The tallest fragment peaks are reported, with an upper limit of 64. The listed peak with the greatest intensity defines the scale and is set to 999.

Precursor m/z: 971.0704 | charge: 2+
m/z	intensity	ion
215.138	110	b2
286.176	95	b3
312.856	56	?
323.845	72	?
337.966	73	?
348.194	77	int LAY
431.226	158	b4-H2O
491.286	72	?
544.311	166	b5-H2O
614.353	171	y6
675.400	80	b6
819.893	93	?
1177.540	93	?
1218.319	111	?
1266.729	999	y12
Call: TLAYLLPILSEIGPLAEK
Confidence: 60%
Runners-up: another sequence or form (prob. 40%)

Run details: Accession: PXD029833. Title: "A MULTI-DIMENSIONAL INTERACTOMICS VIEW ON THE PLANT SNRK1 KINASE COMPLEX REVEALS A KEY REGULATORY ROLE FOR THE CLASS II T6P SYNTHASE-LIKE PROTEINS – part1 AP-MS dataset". Sample origin: Arabidopsis thaliana. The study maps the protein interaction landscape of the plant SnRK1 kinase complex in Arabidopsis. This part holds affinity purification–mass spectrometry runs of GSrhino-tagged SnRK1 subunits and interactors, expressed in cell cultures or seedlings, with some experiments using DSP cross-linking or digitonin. Protease for the digest: trypsin.